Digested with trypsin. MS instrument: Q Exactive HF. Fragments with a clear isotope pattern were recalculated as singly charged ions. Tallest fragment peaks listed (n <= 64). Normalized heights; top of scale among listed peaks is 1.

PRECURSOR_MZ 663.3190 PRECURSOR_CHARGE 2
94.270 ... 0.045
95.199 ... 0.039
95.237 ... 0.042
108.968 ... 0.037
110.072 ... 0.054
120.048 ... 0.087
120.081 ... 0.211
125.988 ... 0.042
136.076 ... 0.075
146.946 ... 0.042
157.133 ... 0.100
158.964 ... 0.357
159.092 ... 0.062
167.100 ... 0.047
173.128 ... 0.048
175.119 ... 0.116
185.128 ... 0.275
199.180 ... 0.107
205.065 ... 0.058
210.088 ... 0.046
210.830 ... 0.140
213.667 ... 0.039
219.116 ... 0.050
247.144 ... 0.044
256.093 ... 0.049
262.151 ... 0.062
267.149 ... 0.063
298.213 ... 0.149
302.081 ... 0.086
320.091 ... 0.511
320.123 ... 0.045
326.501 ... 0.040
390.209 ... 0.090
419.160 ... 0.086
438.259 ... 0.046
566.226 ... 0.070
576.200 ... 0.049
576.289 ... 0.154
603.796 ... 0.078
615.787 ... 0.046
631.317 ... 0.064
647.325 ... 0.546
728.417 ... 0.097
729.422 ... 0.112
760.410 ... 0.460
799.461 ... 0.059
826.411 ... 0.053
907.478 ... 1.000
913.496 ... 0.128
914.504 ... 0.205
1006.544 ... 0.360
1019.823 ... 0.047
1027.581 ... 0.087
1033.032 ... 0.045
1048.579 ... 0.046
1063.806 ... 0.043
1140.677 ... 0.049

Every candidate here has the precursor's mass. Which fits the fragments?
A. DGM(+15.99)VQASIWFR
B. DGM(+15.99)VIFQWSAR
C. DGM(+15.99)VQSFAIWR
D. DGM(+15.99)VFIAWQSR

The answer is D.

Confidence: confident, 99%
Fragment assignments:
y1: 175.119
y2: 262.151
y3: 390.209
y4: 576.289
y5: 647.325
y6: 760.410
y7: 907.478
y8: 1006.544
b3: 320.091
b4: 419.160
b5: 566.226
b3-64: 256.093
b3-18: 302.081
precursor-64^2+: 631.317
int(IA-28): 157.133
int(IA): 185.128
int(GM(+15.99)): 205.065
int(VF): 247.144
imm. F: 120.081
imm. W: 159.092